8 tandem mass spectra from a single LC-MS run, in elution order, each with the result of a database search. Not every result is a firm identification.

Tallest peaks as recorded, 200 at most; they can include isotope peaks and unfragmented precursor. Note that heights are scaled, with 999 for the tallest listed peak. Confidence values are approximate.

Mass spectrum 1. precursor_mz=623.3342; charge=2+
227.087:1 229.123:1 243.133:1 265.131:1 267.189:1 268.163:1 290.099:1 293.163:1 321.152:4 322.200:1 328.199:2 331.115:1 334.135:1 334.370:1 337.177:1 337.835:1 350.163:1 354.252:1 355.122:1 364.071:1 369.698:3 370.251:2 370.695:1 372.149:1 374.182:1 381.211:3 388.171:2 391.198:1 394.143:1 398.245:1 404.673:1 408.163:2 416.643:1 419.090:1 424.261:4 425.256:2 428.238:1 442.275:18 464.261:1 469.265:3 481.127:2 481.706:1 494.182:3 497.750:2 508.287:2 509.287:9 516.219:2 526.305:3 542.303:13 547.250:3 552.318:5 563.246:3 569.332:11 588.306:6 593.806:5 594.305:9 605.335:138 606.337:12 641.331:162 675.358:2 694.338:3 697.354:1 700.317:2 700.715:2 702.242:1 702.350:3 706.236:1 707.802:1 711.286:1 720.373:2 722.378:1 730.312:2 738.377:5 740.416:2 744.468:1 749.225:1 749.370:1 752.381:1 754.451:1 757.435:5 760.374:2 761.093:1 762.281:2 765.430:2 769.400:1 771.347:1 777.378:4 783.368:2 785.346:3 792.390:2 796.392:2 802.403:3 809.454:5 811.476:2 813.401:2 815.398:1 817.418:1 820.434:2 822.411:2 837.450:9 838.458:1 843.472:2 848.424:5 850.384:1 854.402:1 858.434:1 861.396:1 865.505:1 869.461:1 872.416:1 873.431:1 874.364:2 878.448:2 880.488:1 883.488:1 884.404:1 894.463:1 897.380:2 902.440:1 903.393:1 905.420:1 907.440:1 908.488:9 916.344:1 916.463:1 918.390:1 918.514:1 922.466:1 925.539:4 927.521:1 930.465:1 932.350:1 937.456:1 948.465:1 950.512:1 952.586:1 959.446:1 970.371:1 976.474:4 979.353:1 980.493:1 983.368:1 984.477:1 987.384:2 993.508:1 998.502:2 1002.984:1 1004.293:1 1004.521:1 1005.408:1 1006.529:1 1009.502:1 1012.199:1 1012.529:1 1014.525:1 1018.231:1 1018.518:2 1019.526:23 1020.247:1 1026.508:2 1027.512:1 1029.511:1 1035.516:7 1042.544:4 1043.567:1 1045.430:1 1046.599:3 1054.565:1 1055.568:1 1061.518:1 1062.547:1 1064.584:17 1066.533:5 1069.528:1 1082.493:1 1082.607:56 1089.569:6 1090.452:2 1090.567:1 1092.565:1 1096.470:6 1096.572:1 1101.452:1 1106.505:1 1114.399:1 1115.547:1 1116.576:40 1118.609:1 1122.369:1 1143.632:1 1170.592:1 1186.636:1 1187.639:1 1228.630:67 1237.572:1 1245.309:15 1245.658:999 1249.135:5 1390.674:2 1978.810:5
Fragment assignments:
508.287: y4
605.335: y5 +P
720.373: y6 +D
777.378: y7 +G
848.424: y8 +A
976.474: y9 +Q
1089.569: y10 +I
398.245: b3 +RIQ
526.305: b5 +AG
641.331: b6 +D
738.377: b7 +P
369.698: b7^2
837.450: b8 +V
908.488: b9 +A
1064.584: b10 +R
321.152: y2-17
588.306: y5-17
702.350: y6-18
760.374: y7-17
959.446: y9-17
381.211: b3-17
509.287: b5-17
820.434: b8-17
1046.599: b10-18
370.251: a3
809.454: a8
880.488: a9
1245.658: p
268.163: PVA internal
372.149: QAGD internal
424.261: PVAR internal
606.337: y5 isotope
838.458: b8 isotope
1090.567: y10 isotope
Ranking:
1) RIQAGDPVARY	60%

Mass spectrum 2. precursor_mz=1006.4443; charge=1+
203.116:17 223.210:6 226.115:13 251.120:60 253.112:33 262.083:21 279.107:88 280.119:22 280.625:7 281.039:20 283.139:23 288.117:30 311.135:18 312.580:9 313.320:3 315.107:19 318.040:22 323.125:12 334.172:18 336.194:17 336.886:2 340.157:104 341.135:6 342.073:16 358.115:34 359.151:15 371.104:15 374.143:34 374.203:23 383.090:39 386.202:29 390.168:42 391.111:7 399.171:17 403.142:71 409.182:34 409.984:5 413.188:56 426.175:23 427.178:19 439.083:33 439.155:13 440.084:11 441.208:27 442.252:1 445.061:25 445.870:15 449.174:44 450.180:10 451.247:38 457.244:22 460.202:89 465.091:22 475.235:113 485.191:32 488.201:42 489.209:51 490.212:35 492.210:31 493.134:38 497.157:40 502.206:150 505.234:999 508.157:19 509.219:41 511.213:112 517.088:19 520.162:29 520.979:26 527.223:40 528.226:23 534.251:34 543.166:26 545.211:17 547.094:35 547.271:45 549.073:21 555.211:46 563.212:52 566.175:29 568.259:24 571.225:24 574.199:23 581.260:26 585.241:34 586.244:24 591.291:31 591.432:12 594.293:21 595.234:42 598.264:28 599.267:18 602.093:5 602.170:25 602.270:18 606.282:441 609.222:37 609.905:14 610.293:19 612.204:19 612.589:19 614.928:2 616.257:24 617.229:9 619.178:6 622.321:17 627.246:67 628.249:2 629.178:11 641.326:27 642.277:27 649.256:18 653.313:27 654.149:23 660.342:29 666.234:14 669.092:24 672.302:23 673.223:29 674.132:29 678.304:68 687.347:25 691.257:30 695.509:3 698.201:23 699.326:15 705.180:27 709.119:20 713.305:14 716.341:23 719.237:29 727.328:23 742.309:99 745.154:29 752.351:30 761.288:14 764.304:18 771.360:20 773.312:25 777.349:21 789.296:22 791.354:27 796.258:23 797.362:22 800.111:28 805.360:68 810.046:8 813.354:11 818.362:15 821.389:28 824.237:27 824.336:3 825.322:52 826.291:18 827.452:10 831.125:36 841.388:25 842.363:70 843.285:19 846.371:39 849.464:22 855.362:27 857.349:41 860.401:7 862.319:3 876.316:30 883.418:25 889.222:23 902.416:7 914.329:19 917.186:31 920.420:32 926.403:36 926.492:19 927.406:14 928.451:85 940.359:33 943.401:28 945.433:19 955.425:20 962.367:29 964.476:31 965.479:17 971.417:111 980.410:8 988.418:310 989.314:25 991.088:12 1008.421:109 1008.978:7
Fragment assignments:
280.119: y2 +NF
505.234: y4 +PQ
606.282: y5 +T
502.206: b5
727.328: b7 +PQ
841.388: b8 +N
390.168: y3-18
488.201: y4-17
687.347: y6-18
581.260: b6-18
824.336: b8-17
699.326: a7
813.354: a8
988.418: p-18
340.157: PQN internal
441.208: TPQN internal
Ranking:
1) GEDVTPQNF	98%

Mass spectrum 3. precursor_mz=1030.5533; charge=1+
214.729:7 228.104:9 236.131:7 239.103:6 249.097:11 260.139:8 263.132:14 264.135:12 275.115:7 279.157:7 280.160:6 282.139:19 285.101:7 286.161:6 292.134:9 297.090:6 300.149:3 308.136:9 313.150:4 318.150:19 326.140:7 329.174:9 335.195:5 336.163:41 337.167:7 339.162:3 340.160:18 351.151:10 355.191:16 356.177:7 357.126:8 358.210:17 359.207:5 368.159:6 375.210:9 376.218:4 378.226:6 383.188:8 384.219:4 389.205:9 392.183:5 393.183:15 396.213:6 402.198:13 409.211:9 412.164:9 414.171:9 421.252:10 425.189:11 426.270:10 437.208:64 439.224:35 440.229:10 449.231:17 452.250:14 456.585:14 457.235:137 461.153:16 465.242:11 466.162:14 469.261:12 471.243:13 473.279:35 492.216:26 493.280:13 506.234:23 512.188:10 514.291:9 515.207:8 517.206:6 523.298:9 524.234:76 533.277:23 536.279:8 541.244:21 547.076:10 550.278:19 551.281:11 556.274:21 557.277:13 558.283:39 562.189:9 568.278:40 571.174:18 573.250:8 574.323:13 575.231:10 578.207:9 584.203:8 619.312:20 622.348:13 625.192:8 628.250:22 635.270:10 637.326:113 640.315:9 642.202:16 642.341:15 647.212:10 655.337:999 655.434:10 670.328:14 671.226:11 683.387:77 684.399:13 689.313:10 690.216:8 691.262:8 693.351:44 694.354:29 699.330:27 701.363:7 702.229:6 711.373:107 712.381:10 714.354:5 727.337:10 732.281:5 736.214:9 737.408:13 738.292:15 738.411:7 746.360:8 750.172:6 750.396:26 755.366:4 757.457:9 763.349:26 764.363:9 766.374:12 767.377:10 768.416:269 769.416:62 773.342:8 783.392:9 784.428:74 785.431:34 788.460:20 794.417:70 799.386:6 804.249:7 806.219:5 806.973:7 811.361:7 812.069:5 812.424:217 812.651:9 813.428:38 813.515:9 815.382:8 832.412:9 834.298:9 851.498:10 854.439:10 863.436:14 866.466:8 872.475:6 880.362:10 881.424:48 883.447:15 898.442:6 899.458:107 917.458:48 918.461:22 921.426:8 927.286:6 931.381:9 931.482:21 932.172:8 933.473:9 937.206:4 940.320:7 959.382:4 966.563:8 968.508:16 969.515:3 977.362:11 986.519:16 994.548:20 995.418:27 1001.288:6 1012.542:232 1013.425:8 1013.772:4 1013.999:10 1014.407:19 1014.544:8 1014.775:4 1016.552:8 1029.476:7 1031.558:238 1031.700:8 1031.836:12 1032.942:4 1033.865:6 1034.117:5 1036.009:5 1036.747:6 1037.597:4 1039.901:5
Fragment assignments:
457.235: y4
558.283: y5 +T
655.337: y6 +P
768.416: y7 +L
931.482: y8 +Y
263.132: b2 +VY
376.218: b3 +L
473.279: b4 +P
574.323: b5 +T
711.373: b6 +H
812.424: b7 +T
899.458: b8 +S
439.224: y4-18
637.326: y6-18
750.396: y7-18
693.351: b6-18
794.417: b7-18
881.424: b8-18
683.387: a6
784.428: a7
1012.542: p-18
308.136: HTS-18 internal
318.150: PTH-18 internal
326.140: HTS internal
336.163: PTH internal
340.160: THT internal
437.208: PTHT internal
337.167: PTH internal isotope
440.229: y4-18 isotope
684.399: a6 isotope
694.354: b6-18 isotope
712.381: b6 isotope
769.416: y7 isotope
785.431: a7 isotope
813.428: b7 isotope
Ranking:
1) VYLPTHTSL	99%

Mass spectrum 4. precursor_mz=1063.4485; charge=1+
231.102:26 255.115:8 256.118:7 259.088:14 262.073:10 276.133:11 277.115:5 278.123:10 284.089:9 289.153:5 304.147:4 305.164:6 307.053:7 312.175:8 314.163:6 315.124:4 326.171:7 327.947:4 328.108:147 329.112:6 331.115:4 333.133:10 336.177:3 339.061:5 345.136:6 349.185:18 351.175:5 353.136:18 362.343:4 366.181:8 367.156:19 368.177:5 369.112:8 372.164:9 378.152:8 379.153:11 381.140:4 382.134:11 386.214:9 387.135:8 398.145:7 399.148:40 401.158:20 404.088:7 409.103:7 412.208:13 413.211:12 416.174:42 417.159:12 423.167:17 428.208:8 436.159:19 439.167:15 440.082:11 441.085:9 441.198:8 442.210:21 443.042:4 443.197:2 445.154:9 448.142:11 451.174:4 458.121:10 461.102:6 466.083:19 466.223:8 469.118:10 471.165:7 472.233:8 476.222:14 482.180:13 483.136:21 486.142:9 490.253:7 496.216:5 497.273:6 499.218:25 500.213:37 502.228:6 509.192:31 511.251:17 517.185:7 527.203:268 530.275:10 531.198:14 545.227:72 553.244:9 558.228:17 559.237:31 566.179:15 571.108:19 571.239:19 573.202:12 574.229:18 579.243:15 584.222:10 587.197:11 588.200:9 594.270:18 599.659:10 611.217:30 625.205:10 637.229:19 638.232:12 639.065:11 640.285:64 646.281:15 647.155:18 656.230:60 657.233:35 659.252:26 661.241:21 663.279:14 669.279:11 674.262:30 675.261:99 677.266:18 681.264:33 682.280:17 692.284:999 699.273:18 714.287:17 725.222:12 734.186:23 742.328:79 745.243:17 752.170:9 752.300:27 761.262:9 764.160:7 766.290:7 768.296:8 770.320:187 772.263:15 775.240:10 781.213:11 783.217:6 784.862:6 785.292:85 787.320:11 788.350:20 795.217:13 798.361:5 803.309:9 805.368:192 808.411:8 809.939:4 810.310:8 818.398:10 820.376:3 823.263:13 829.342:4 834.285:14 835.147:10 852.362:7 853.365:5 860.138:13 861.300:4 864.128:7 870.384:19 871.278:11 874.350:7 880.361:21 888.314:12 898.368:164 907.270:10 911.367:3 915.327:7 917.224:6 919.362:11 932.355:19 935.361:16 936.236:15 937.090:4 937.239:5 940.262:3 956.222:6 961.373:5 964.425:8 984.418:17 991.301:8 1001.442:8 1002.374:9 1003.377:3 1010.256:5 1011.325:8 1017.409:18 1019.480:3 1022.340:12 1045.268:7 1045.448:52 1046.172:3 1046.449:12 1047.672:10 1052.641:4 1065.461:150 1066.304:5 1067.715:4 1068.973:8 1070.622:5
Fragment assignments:
692.284: y6
805.368: y7 +I
259.088: b2 +EE
372.164: b3 +I
699.273: b6 +PDD
770.320: b7 +A
898.368: b8 +Q
276.133: y2-18
674.262: y6-18
675.261: y6-17
788.350: y7-17
681.264: b6-18
752.300: b7-18
880.361: b8-18
231.102: a2
742.328: a7
870.384: a8
1045.448: p-18
315.124: DAQ internal
326.171: IPD internal
328.108: PDD internal
399.148: PDDA internal
441.198: IPDD internal
527.203: PDDAQ internal
329.112: PDD internal isotope
1046.449: p-18 isotope
Ranking:
1) EEIPDDAQF	99%

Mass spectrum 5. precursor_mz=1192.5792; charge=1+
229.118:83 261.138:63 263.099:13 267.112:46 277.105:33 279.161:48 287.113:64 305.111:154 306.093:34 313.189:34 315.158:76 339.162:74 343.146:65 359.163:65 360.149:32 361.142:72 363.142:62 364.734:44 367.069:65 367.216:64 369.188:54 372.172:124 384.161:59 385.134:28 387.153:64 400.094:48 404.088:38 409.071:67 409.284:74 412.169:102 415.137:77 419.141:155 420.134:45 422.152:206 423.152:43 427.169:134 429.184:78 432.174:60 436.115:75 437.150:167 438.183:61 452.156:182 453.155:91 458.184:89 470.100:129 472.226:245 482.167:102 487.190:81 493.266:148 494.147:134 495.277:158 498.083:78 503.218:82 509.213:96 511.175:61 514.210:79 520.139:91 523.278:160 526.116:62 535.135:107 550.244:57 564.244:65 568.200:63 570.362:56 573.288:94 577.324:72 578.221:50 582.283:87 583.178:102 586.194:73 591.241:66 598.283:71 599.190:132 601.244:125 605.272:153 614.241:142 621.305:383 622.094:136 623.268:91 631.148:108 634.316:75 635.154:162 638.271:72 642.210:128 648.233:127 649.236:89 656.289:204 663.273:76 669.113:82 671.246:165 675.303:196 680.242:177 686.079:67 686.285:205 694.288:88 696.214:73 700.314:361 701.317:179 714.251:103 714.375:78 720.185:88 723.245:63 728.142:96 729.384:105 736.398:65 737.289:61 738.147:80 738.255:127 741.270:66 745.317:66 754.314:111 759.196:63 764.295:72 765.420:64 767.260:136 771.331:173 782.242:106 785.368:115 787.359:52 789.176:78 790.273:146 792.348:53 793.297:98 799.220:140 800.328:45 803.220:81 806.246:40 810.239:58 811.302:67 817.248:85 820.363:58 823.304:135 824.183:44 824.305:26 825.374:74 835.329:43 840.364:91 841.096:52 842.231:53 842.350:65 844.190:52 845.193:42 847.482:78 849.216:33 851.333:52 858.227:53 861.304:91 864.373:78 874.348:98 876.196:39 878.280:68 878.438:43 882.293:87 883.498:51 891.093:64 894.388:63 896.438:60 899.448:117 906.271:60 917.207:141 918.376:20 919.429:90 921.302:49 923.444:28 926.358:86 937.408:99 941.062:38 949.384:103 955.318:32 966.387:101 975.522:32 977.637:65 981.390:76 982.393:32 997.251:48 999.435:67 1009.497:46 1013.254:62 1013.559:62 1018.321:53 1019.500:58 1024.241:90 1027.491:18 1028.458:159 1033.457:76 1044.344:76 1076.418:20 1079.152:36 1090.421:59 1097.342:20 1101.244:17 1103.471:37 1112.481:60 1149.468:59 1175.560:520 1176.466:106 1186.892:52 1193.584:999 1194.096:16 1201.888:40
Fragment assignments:
493.266: y4
487.190: b4
601.244: b5 +N
700.314: b6 +V
771.331: b7 +A
899.448: b8 +K
1027.491: b9 +Q
754.314: b7-17
1009.497: b9-18
1175.560: p-17
701.317: b6 isotope
Ranking:
1) DEIENVAKQF	90%

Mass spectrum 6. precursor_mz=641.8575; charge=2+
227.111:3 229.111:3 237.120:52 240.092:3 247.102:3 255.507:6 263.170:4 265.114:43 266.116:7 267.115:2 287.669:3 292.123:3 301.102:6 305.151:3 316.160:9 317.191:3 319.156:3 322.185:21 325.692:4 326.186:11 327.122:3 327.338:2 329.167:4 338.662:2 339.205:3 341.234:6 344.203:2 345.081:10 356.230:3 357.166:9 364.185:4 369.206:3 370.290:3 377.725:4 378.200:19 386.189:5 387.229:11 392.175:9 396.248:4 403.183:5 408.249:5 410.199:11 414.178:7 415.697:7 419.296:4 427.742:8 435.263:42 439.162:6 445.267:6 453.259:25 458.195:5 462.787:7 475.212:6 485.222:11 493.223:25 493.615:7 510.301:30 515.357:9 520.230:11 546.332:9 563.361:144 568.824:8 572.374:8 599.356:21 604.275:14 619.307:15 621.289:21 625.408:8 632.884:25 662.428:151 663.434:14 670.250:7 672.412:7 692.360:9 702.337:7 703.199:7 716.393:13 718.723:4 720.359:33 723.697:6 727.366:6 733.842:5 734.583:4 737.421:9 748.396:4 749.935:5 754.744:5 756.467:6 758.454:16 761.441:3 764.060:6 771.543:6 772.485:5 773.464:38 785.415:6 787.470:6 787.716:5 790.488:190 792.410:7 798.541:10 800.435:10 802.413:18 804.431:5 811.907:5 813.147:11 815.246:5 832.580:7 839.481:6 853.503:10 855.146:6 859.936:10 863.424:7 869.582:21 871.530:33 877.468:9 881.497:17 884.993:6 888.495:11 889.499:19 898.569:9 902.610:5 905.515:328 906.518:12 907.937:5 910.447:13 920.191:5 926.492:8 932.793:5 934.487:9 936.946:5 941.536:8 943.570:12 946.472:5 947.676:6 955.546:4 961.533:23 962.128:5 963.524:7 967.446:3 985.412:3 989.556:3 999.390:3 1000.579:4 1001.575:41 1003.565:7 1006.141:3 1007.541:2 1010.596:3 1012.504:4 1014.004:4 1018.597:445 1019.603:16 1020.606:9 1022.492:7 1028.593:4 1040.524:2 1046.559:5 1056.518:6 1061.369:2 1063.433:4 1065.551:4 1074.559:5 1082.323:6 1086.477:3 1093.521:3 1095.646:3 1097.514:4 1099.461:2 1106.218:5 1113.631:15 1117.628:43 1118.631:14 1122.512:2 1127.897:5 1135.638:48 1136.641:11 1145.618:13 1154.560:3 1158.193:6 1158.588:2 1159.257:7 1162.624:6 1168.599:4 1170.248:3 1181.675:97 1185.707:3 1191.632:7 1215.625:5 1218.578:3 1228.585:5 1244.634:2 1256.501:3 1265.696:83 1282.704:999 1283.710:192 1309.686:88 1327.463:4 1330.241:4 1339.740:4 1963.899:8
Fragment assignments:
322.185: y2 +RF
435.263: y3 +I
563.361: y4 +K
662.428: y5 +V
790.488: y6 +Q
905.515: y7 +D
453.259: y7^2
1018.597: y8 +L
1181.675: y9 +Y
265.114: b2 +TY
378.200: b3 +L
493.223: b4 +D
621.289: b5 +Q
720.359: b6 +V
961.533: b8 +KI
1117.628: b9 +R
546.332: y4-17
773.464: y6-17
387.229: y6-17^2
888.495: y7-17
1000.579: y8-18
1001.575: y8-17
247.102: b2-18
475.212: b4-18
702.337: b6-18
237.120: a2
692.360: a6
1282.704: p
356.230: QVK internal
392.175: YLD internal
520.230: YLDQ internal
266.116: b2 isotope
267.115: b2 2nd isotope
663.434: y5 isotope
906.518: y7 isotope
1019.603: y8 isotope
1020.606: y8 2nd isotope
1118.631: b9 isotope
1283.710: p isotope
Ranking:
1) TYLDQVKIRF	99%

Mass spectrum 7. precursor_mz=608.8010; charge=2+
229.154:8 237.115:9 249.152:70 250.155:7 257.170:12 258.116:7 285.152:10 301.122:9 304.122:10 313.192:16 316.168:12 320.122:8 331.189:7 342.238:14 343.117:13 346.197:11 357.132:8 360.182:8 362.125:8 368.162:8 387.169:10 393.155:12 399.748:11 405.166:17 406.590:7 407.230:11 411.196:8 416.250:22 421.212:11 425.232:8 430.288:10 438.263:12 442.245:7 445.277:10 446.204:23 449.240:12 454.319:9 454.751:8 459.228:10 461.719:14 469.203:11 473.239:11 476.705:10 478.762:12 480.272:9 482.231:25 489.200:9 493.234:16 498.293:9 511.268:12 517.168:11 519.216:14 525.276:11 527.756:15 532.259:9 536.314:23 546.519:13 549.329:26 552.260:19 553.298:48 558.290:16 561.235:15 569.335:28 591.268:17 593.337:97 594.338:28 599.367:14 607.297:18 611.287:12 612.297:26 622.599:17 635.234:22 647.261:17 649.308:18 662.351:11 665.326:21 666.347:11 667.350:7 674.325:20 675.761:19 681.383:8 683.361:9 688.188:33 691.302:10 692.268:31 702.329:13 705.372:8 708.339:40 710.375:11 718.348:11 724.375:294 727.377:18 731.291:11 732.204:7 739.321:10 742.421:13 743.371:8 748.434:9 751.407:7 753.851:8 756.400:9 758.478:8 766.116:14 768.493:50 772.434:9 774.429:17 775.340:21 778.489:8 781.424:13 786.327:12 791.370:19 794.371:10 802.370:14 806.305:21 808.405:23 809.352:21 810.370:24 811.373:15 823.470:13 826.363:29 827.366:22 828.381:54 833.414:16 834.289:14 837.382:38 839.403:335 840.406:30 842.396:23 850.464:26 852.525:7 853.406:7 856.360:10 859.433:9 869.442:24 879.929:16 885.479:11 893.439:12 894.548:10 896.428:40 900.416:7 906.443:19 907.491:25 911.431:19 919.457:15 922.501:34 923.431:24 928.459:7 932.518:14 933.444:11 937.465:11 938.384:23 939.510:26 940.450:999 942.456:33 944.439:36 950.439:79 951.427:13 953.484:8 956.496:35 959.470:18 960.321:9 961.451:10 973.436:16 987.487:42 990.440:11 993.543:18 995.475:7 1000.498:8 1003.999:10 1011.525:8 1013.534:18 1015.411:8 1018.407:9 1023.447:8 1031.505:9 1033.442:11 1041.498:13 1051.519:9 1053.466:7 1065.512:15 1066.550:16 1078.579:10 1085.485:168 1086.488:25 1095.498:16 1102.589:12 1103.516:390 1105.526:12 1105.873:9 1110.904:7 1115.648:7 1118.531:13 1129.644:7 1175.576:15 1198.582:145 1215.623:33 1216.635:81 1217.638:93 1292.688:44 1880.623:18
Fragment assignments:
536.314: y4
593.337: y5 +G
724.375: y6 +M
839.403: y7 +D
940.450: y8 +T
1103.516: y9 +Y
552.260: y9^2
493.234: b4
837.382: b7 +MGR
1085.485: b9 +FT
411.196: y7-18^2
923.431: y8-17
461.719: y8-18^2
594.338: y5 isotope
840.406: y7 isotope
1086.488: b9 isotope
Ranking:
1) IYTDMGRFTI	99%

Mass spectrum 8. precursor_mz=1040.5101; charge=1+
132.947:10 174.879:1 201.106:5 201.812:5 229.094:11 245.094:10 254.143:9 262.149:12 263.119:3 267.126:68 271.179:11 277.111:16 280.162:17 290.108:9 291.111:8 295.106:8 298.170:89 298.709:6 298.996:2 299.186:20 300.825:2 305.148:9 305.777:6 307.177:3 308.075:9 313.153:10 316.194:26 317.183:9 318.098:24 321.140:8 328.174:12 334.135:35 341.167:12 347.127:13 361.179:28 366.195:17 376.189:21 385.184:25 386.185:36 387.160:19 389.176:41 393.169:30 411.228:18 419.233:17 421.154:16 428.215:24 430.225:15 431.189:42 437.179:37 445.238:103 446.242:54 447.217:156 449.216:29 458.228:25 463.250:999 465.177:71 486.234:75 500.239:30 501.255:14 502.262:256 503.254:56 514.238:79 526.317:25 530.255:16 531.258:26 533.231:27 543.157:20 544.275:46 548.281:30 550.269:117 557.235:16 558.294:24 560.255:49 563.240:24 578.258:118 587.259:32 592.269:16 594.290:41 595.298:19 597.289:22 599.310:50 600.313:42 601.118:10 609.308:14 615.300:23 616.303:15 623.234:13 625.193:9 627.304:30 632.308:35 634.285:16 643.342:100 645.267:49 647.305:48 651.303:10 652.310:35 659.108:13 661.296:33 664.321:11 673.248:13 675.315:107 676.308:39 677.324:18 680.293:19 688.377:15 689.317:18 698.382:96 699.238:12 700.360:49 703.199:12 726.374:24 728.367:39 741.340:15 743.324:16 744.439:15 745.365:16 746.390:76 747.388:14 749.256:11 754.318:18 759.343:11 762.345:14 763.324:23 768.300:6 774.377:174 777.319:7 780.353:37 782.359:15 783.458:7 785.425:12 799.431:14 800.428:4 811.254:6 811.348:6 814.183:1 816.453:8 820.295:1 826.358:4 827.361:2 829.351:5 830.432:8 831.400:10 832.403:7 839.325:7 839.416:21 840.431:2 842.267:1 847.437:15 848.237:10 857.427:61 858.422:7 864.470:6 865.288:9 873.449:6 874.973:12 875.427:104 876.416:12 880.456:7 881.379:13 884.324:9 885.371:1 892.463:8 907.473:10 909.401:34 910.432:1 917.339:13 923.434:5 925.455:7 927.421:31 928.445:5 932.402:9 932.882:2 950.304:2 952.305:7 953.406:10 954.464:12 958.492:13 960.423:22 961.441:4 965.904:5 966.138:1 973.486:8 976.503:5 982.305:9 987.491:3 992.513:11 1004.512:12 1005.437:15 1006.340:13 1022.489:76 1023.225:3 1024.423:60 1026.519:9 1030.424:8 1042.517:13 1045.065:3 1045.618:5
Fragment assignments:
267.126: y2 +TF
366.195: y3 +V
463.250: y4 +P
594.290: y5 +M
651.303: y6 +G
780.353: y7 +E
927.421: y8 +F
447.217: b4
578.258: b5 +M
675.315: b6 +P
774.377: b7 +V
875.427: b8 +T
445.238: y4-18
762.345: y7-18
909.401: y8-18
560.255: b5-18
857.427: b8-18
550.269: a5
746.390: a7
847.437: a8
1022.489: p-18
201.106: MP-28 internal
229.094: MP internal
277.111: FE internal
280.162: PVT-18 internal
298.170: PVT internal
334.135: FEG internal
385.184: GMPV internal
465.177: FEGM internal
446.242: y4-18 isotope
595.298: y5 isotope
676.308: b6 isotope
747.388: a7 isotope
858.422: b8-18 isotope
876.416: b8 isotope
Ranking:
1) IFEGMPVTF	99%

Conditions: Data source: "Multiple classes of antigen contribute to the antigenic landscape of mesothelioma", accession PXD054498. Species sampled: Homo sapiens. Recorded for this sample: material: pleural effusion cells; clinical group: epithelioid malignant pleural mesothelioma; extract: HLA class I peptides (W6/32 immunoprecipitation). These are peptides measured without any protease digest. The instrument used was Bruker Daltonics timsTOF series.